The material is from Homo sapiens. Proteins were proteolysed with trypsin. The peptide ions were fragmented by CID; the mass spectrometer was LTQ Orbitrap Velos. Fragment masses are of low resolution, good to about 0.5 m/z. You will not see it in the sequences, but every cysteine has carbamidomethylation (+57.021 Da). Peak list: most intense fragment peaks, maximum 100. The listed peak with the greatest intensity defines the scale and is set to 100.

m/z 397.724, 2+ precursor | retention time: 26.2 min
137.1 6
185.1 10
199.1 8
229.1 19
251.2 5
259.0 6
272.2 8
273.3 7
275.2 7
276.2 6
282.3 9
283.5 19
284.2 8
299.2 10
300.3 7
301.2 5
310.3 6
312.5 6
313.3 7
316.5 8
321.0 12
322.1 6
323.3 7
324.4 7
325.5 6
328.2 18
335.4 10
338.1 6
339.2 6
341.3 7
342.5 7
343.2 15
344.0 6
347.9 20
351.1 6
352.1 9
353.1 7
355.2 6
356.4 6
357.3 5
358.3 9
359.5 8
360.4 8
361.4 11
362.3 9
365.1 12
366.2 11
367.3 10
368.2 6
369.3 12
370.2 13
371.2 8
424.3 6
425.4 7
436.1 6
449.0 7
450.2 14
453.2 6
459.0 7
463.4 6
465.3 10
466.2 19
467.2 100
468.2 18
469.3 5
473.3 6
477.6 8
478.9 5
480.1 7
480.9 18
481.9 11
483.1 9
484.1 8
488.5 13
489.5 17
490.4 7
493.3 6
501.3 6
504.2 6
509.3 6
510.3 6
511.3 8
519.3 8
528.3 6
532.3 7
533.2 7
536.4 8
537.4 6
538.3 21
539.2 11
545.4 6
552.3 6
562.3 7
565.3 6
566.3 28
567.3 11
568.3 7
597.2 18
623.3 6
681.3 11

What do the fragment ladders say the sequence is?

Given a precursor m/z of 397.724 and a charge of 2+, the neutral mass equals 793.433 Da.

y series (read from the C-terminus; start 19.018, water plus a proton):
y 185.1: +166.1 = an unread stretch
y 299.2: +114.1 = N
y 370.2: +71.0 = A
y 467.2: +97.0 = P
y 566.3: +99.1 = V
y 681.3: +115.0 = D
End of the y ladder to MH+: 113.1 = L/I

Stepping through the b ions from the N-terminus, beginning from a proton (1.007):
b2 229.1: +228.1 = perhaps D + L/I, or E + V, or M + P, or N + N (order unknown)
b3 328.2: +99.1 = V

Result: LDVPAN[166.1], incomplete where a mass is shown. L stands for leucine or isoleucine, which have the same mass.

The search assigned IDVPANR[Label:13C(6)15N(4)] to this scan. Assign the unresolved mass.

166.1 = R[Label:13C(6)15N(4)] (calculated 166.109)
Total: 793.432 Da calculated, 793.433 Da from the precursor.

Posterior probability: 0.99
Peak assignments: y1 (185.1); y2 (299.2); y3 (370.2); y4 (467.2); y5 (566.3); y6 (681.3); b2 (229.1); b3 (328.2); y3-H2O (352.1); y4-NH3 (450.2); y4 isotope (468.2); y5 isotope (567.3)